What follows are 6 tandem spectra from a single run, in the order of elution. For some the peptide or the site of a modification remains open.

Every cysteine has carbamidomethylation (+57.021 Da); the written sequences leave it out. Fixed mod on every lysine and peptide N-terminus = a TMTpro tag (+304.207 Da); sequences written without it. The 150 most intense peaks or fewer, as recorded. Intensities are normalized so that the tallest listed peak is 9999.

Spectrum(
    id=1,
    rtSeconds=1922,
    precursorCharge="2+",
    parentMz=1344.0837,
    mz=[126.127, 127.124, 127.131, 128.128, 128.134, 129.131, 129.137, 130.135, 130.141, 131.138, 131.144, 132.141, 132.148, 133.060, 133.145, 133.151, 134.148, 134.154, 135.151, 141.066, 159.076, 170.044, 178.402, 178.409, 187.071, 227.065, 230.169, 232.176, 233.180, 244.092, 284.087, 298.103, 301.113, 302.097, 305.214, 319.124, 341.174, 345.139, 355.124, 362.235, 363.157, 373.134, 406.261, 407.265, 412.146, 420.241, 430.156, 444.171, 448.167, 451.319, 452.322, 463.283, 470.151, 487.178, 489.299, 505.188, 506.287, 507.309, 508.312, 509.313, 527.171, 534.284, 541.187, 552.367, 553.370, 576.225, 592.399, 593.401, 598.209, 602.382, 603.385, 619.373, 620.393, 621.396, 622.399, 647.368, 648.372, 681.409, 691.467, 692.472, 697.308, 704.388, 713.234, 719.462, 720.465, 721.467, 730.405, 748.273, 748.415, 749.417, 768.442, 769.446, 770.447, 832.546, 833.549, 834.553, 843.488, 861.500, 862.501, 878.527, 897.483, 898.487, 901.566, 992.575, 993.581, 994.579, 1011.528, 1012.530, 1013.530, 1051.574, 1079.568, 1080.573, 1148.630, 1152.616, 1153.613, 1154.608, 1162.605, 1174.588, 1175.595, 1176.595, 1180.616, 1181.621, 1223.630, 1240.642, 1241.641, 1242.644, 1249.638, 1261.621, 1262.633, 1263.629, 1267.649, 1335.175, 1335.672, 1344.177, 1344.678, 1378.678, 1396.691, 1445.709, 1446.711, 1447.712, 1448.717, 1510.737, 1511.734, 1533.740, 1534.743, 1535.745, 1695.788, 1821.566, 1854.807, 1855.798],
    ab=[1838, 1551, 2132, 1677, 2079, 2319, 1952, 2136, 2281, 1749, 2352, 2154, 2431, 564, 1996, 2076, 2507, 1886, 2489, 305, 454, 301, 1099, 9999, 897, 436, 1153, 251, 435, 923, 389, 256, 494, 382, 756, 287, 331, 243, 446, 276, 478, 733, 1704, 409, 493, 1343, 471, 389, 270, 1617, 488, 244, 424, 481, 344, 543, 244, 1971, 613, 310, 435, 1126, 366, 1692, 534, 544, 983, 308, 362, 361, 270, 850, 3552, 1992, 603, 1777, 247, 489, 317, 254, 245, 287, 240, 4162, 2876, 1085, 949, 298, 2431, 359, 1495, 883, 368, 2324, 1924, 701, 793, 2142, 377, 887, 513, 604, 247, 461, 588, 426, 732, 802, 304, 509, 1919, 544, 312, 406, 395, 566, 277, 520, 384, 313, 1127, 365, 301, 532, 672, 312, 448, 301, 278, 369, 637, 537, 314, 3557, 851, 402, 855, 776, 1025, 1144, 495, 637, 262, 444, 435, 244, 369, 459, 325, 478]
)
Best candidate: DNLTLW(+31.99)TSENQGDEGDAGEGEN
Probability correct: 90%
Explained intensity: 45%
Neutral mass: 2686.153 Da
Peak annotations: y3 (319.124); y4 (448.167); y5 (505.188); y6 (576.225); y8 (748.273); b1 (420.241); b2 (534.284); b3 (647.368); b4 (748.415); b5 (861.500); b6 (1079.568); b7 (1180.616); b8 (1267.649); b9 (1396.691); b10 (1510.737); y2-H2O (244.092); y3-H2O (301.113); y3-NH3 (302.097); y4-H2O (430.156); y5-H2O (487.178); b4-H2O (730.405); b5-H2O (843.488); b7-H2O (1162.605); b8-H2O (1249.638); b9-H2O (1378.678); a2 (506.287); a3 (619.373); a6 (1051.574); a7 (1152.616); internal-EGDA (373.134); intact tag (305.214); reporter ion (126.127); reporter ion (127.124); reporter ion (127.131); reporter ion (128.128); reporter ion (128.134); reporter ion (129.131); reporter ion (129.137); reporter ion (130.135); reporter ion (130.141); reporter ion (131.138); reporter ion (131.144); reporter ion (132.141); reporter ion (132.148); reporter ion (133.145); reporter ion (133.151); reporter ion (134.148); reporter ion (134.154); reporter ion (135.151); b3 iso1 (648.372); b4 iso1 (749.417); b5 iso1 (862.501); b6 iso1 (1080.573); a7 iso1 (1153.613); b7 iso1 (1181.621); b10 iso1 (1511.734)

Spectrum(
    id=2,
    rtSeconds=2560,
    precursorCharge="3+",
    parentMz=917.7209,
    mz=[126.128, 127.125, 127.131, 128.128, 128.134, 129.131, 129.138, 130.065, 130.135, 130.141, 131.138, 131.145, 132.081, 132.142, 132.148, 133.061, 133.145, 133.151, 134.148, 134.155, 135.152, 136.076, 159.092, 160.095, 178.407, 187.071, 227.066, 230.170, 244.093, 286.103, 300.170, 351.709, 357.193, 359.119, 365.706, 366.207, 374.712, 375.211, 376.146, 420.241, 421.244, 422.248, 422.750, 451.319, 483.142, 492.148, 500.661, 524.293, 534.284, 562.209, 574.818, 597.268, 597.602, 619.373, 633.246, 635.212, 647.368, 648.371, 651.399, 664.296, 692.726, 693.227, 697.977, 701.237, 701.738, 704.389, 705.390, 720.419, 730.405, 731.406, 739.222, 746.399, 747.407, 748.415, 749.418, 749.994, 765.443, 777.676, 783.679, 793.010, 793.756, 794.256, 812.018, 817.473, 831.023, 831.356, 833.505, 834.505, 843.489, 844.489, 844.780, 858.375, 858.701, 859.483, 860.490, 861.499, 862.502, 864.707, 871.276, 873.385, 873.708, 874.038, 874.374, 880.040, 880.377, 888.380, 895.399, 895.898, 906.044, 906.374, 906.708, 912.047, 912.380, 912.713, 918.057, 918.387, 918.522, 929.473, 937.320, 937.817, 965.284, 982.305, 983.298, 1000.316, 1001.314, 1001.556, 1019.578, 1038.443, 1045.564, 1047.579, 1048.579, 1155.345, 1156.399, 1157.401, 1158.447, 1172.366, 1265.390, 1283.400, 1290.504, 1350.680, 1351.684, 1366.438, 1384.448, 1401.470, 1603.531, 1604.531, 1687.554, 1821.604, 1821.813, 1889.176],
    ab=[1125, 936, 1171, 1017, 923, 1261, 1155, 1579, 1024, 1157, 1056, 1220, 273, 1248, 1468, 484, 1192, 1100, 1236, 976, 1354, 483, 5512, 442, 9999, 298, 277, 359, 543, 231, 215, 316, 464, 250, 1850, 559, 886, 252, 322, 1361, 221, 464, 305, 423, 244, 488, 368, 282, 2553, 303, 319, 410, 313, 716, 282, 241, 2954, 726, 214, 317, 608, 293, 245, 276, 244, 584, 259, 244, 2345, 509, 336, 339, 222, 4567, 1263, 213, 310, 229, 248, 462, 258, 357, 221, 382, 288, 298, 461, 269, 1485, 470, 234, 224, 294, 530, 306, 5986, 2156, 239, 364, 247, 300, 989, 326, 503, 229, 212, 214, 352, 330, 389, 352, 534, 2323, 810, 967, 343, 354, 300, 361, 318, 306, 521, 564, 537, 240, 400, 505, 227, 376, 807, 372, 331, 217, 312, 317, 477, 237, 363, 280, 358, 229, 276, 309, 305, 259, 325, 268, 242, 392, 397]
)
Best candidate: DNLTLWTSDTQGDEAEAGEGGEN and a calcium ion in place of two protons (+37.947 Da), position not fixed by the fragments
Probability correct: 90%
Neutral mass: 2750.141 Da
Peak annotations: y4 (376.146); y6 (562.209); y7 (633.246); y9 (871.276); y10 (1000.316); y12 (1172.366); y14 (1401.470); y16 (1603.531); b1 (420.241); b2 (534.284); b3 (647.368); b4 (748.415); b5 (861.499); b6 (1047.579); b9 (1350.680); y2-H2O (244.093); y4-NH3 (359.119); y10-H2O (982.305); y10-NH3 (983.298); y12-NH3 (1155.345); y13-NH3 (1283.400); y14-NH3 (1384.448); y17-NH3 (1687.554); b4-H2O (730.405); b5-H2O (843.489); a3 (619.373); a4 (720.419); a5 (833.505); a6 (1019.578); precursor-NH3+++ (912.047); internal-GE (187.071); internal-LW (300.170); immonium W (159.092); reporter ion (126.128); reporter ion (127.125); reporter ion (127.131); reporter ion (128.128); reporter ion (128.134); reporter ion (129.131); reporter ion (129.138); reporter ion (130.135); reporter ion (130.141); reporter ion (131.138); reporter ion (131.145); reporter ion (132.142); reporter ion (132.148); reporter ion (133.145); reporter ion (133.151); reporter ion (134.148); reporter ion (134.155); reporter ion (135.152); immonium W iso1 (160.095); b1 iso1 (421.244); b3 iso1 (648.371); b4-H2O iso1 (731.406); b4 iso1 (749.418); a5 iso1 (834.505); b5-H2O iso1 (844.489); b5 iso1 (862.502); y10 iso1 (1001.314); b6 iso1 (1048.579); b9 iso1 (1351.684); y16 iso1 (1604.531)

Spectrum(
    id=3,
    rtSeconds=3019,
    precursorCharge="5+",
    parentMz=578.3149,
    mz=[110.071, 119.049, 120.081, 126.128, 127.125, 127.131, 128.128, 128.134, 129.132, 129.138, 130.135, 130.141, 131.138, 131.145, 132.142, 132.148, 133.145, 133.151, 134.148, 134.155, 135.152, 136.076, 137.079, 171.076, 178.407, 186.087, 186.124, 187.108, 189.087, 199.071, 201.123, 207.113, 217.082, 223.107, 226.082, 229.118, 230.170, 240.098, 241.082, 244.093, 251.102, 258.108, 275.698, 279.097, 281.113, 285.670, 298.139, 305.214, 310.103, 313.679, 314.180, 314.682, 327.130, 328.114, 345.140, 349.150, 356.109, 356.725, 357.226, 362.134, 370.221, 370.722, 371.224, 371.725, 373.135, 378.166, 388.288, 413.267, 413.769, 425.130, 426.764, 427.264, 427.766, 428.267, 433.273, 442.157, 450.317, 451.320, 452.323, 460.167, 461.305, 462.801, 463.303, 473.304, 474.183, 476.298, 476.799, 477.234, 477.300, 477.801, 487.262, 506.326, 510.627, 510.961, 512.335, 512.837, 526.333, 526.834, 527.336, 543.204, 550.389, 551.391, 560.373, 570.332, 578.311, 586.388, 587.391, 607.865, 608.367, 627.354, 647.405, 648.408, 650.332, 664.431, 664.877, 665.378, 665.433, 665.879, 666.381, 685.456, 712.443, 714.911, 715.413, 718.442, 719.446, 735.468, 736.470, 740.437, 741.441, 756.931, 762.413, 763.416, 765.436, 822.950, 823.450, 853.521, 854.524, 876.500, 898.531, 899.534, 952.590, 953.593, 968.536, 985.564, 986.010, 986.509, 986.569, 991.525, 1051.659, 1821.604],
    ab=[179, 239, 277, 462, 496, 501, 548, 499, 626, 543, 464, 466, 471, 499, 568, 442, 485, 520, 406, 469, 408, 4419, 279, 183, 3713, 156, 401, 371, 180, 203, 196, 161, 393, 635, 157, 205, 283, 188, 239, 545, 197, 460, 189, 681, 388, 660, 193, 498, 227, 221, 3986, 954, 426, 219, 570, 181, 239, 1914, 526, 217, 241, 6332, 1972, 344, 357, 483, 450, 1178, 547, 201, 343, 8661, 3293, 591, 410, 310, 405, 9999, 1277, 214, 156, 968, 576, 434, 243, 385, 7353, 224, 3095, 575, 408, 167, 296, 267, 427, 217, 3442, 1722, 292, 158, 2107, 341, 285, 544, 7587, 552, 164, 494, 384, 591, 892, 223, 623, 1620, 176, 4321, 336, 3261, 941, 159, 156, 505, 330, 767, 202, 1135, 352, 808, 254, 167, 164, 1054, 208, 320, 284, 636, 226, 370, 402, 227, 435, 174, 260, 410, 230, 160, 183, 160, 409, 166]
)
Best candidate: GAHGIIVVYDVTDQESYANVK via the M+1 peak
Probability correct: 90%
Next best: GAHGIIVVYDVTDQ(+0.98)ESYANVK 5%
A deamidated peptide is hard to tell from a heavier isotope of the unmodified one.
Explained intensity: 77%
Neutral mass: 2886.538 Da (M+1 peak)
Peak annotations for the leading candidate: y1 (451.320); y2 (550.389); y2++ (275.698); y3 (664.431); y4 (735.468); y5 (898.531); y6 (985.564); b2 (433.273); b3 (570.332); b3++ (285.670); b4 (627.354); b4++ (314.180); b5 (740.437); b5++ (370.722); b6 (853.521); b6++ (427.264); b7 (952.590); b7++ (476.799); b8 (1051.659); b8++ (526.333); b9++ (607.865); b10++ (665.378); b11++ (714.911); b12++ (765.436); b13++ (822.950); y3-NH3 (647.405); y4-NH3 (718.442); y6-NH3 (968.536); b16-H2O++ (986.010); a5 (712.443); internal-AN (186.087); internal-TD-CO (189.087); internal-TD-H2O (199.071); internal-VT (201.123); internal-TD (217.082); internal-SY-CO (223.107); internal-QE-H2O (240.098); internal-DQ (244.093); internal-SY (251.102); internal-QE (258.108); internal-YD (279.097); internal-TDQ-H2O (327.130); internal-TDQ (345.140); internal-YAN (349.150); internal-DQE (373.135); internal-VYD (378.166); internal-DQES (460.167); internal-TDQE (474.183); internal-VVYD (477.234); immonium H (110.071); immonium Y (136.076); intact tag (305.214); reporter ion (126.128); reporter ion (127.125); reporter ion (127.131); reporter ion (128.128); reporter ion (128.134); reporter ion (129.132); reporter ion (129.138); reporter ion (130.135); reporter ion (130.141); reporter ion (131.138); reporter ion (131.145); reporter ion (132.142); reporter ion (132.148); reporter ion (133.145); reporter ion (133.151); reporter ion (134.148); reporter ion (134.155); reporter ion (135.152); immonium Y iso1 (137.079); b4++ iso1 (314.682); b5++ iso1 (371.224); b5++ iso2 (371.725); b6++ iso1 (427.766); b6++ iso2 (428.267); y1 iso1 (452.323); b7++ iso1 (477.300); b7++ iso2 (477.801); b8++ iso1 (526.834); b8++ iso2 (527.336); y2 iso1 (551.391); b9++ iso1 (608.367); y3-NH3 iso1 (648.408); y3 iso1 (665.433); b10++ iso1 (665.879); b10++ iso2 (666.381); b11++ iso1 (715.413); y4-NH3 iso1 (719.446); y4 iso1 (736.470); b5 iso1 (741.441); b13++ iso1 (823.450); b6 iso1 (854.524); y5 iso1 (899.534); b7 iso1 (953.593); b16-H2O++ iso1 (986.509); y6 iso1 (986.569)

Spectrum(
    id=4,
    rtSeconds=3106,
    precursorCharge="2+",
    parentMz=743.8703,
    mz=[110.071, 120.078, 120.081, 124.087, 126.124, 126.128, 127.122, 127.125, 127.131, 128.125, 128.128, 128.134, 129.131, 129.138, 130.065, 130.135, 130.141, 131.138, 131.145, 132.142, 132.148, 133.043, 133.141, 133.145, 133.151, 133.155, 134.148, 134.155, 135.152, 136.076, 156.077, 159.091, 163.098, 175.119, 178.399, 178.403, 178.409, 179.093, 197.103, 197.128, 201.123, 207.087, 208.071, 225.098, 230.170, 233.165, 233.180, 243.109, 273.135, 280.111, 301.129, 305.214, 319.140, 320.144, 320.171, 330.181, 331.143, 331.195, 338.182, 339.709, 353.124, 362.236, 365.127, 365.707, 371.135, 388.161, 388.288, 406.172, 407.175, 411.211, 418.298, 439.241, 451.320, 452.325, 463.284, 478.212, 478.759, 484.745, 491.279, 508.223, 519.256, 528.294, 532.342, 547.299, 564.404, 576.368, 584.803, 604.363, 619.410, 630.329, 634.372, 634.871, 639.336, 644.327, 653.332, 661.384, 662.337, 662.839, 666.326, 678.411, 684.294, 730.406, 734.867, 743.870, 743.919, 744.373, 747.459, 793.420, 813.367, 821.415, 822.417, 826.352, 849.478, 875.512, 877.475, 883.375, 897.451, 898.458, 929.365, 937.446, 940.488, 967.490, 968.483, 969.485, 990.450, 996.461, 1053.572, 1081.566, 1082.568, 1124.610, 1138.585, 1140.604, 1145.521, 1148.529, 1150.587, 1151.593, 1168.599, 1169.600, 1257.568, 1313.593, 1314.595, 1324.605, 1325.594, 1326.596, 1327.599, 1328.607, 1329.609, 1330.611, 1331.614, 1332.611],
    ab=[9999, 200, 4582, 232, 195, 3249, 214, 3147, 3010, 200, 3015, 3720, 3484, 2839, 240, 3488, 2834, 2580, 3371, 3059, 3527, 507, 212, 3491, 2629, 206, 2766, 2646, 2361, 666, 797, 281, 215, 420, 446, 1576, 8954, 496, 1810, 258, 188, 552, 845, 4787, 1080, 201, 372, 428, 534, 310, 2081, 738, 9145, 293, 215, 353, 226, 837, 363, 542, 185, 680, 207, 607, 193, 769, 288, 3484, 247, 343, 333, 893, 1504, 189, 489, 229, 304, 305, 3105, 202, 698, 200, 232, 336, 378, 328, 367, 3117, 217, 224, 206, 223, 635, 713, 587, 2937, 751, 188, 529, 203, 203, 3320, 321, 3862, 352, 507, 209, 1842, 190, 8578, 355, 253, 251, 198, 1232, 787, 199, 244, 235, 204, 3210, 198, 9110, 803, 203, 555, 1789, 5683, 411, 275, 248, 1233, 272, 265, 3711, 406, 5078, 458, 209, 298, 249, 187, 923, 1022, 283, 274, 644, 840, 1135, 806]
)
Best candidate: GELGCFLSHY
Probability correct: 85%
Next best: GEIGCFLSHY 15%
These differ only by I and L, which have the same mass.
Explained intensity: 78%
Neutral mass: 1485.726 Da
Peak annotations for the leading candidate: y2 (319.140); y3 (406.172); y4 (519.256); y5 (666.326); y6 (826.352); y7 (883.375); y8 (996.461); b1 (362.236); b2 (491.279); b3 (604.363); b4 (661.384); b5 (821.415); b6 (968.483); b7 (1081.566); b8 (1168.599); b9++ (653.332); y2-H2O (301.129); y3-H2O (388.161); b8-H2O (1150.587); b9-H2O++ (644.327); a2 (463.284); a3 (576.368); a5 (793.420); a6 (940.488); a7 (1053.572); a8 (1140.604); precursor-H2O++ (734.867); precursor++ (743.870); internal-SH-CO (197.103); internal-LS (201.123); internal-SH-H2O (207.087); internal-SH (225.098); internal-LSH-H2O (320.171); internal-LGC (331.143); internal-LSH (338.182); internal-GCF (365.127); internal-LGCF (478.212); internal-CFLS (508.223); immonium H (110.071); immonium F (120.081); immonium C(cam) (133.043); immonium Y (136.076); intact tag (305.214); reporter ion (126.124); reporter ion (126.128); reporter ion (127.122); reporter ion (127.125); reporter ion (127.131); reporter ion (128.125); reporter ion (128.128); reporter ion (128.134); reporter ion (129.131); reporter ion (129.138); reporter ion (130.135); reporter ion (130.141); reporter ion (131.138); reporter ion (131.145); reporter ion (132.142); reporter ion (132.148); reporter ion (133.141); reporter ion (133.145); reporter ion (133.151); reporter ion (133.155); reporter ion (134.148); reporter ion (134.155); reporter ion (135.152); y2 iso1 (320.144); y3 iso1 (407.175); precursor++ iso1 (744.373); b5 iso1 (822.417); b6 iso1 (969.485); b7 iso1 (1082.568); b8-H2O iso1 (1151.593); b8 iso1 (1169.600)

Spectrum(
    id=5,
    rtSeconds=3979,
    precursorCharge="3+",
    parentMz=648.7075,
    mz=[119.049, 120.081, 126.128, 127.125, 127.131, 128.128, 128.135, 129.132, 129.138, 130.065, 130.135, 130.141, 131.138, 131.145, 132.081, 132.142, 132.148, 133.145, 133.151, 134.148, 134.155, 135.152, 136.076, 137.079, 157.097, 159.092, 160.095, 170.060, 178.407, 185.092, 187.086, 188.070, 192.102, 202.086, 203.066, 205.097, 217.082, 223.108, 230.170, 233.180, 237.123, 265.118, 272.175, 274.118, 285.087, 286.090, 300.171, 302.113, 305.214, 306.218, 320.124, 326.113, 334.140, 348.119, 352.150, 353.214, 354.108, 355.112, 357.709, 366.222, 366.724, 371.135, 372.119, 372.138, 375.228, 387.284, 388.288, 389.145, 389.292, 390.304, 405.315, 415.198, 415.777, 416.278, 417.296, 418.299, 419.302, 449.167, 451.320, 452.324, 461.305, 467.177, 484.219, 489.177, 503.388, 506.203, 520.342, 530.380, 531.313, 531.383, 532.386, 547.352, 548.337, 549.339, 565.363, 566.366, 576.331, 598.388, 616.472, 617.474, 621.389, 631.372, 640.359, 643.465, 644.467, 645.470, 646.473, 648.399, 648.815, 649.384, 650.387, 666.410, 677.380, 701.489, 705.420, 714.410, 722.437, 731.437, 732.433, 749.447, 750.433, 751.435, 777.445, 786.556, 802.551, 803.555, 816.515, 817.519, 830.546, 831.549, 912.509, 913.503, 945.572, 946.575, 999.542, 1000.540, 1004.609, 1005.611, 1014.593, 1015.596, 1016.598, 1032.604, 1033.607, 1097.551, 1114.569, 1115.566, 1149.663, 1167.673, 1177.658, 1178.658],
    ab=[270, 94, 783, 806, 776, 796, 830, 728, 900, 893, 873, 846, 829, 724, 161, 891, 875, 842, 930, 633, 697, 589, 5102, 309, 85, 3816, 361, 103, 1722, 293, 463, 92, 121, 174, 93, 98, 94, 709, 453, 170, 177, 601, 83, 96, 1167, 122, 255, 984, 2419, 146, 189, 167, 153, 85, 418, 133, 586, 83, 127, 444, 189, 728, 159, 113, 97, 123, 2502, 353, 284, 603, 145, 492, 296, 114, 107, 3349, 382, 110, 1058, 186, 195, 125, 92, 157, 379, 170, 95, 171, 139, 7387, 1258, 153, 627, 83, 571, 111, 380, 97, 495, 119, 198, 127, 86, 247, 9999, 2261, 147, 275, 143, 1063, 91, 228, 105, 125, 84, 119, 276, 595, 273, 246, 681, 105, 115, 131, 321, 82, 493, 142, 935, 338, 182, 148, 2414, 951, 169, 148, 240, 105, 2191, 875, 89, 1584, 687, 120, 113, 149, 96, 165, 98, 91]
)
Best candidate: LIIWDSYT(-18.01)TNK
Probability correct: 65%
Next best: LIIWDSYTT(-18.01)NK 25%
The fragments leave the site open.
Neutral mass: 1943.101 Da
Peak annotations for the leading candidate: y1 (451.320); y2 (565.363); y3 (666.410); y4 (749.447); y4++ (375.228); y5 (912.509); y6 (999.542); y7 (1114.569); b1 (418.299); b2 (531.383); b3 (644.467); b4 (830.546); b5 (945.572); b6 (1032.604); y2-H2O (547.352); y2-NH3 (548.337); y3-H2O (648.399); y4-H2O (731.437); y4-H2O++ (366.222); y7-NH3 (1097.551); b6-H2O (1014.593); b7-H2O (1177.658); a1 (390.304); a2 (503.388); a3 (616.472); a4 (802.551); a6 (1004.609); internal-T(-18.01)T-CO (157.097); internal-T(-18.01)T (185.092); internal-DS (203.066); internal-IW-CO (272.175); internal-WD-CO (274.118); internal-IW (300.171); internal-WD (302.113); internal-SYT(-18.01) (334.140); internal-WDS-H2O (371.135); internal-WDS (389.145); internal-IWD (415.198); internal-DSYT(-18.01) (449.167); immonium Y (136.076); immonium W (159.092); intact tag (305.214); reporter ion (126.128); reporter ion (127.125); reporter ion (127.131); reporter ion (128.128); reporter ion (128.135); reporter ion (129.132); reporter ion (129.138); reporter ion (130.135); reporter ion (130.141); reporter ion (131.138); reporter ion (131.145); reporter ion (132.142); reporter ion (132.148); reporter ion (133.145); reporter ion (133.151); reporter ion (134.148); reporter ion (134.155); reporter ion (135.152); immonium Y iso1 (137.079); immonium W iso1 (160.095); intact tag iso1 (306.218); y4-H2O++ iso1 (366.724); internal-WDS-H2O iso1 (372.138); b1 iso1 (419.302); y1 iso1 (452.324); b2 iso1 (532.386); y2-NH3 iso1 (549.339); y2 iso1 (566.366); a3 iso1 (617.474); b3 iso1 (645.470); b3 iso2 (646.473); a4 iso1 (803.555); b4 iso1 (831.549); b5 iso1 (946.575); y6 iso1 (1000.540); a6 iso1 (1005.611); b6-H2O iso1 (1015.596); b6-H2O iso2 (1016.598); b6 iso1 (1033.607); y7 iso1 (1115.566); b7-H2O iso1 (1178.658)

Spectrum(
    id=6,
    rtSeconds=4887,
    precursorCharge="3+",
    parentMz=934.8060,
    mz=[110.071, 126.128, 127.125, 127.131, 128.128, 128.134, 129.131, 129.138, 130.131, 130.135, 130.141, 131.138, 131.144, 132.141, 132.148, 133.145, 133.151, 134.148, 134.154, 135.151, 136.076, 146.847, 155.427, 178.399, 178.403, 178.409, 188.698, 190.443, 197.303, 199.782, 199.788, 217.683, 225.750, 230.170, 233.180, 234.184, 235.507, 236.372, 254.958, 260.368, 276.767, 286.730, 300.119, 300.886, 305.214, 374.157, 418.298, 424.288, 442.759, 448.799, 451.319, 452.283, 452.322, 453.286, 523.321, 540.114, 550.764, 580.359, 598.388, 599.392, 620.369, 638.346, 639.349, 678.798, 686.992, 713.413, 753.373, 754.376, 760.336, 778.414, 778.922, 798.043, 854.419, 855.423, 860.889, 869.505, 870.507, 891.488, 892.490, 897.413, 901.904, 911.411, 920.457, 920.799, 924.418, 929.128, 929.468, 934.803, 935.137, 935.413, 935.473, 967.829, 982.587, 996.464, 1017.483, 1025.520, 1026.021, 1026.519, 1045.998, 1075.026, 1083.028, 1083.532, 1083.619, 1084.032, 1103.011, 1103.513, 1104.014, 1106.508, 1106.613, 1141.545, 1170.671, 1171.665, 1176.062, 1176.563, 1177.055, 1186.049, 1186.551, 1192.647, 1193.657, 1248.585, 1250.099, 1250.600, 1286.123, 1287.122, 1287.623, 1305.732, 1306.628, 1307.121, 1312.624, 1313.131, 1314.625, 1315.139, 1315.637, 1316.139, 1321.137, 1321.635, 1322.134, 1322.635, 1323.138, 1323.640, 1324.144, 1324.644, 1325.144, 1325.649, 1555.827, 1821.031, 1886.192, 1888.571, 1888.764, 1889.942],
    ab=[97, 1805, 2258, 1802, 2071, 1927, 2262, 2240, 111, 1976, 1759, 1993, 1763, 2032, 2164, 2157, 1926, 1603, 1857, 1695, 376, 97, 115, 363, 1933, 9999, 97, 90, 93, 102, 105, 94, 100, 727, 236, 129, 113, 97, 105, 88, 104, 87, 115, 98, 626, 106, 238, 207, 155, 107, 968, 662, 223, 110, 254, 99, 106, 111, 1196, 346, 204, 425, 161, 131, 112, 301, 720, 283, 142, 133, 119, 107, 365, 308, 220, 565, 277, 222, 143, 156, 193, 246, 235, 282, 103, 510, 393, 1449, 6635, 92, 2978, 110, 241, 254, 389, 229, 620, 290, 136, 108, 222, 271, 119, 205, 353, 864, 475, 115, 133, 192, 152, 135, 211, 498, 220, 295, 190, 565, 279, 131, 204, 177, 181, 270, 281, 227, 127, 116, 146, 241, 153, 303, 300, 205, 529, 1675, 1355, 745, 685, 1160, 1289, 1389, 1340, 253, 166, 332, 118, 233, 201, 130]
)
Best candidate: no reliable match
Neutral mass: 2801.396 Da

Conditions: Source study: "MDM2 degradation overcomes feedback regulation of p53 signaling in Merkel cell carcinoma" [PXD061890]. Sample: Homo sapiens. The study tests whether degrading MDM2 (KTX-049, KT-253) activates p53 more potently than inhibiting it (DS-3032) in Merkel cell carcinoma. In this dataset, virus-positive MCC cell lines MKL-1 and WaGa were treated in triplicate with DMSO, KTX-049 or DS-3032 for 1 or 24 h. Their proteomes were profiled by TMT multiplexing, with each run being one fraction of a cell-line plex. The sample was digested using trypsin. Instrument = Orbitrap Fusion Lumos; fragmentation = HCD.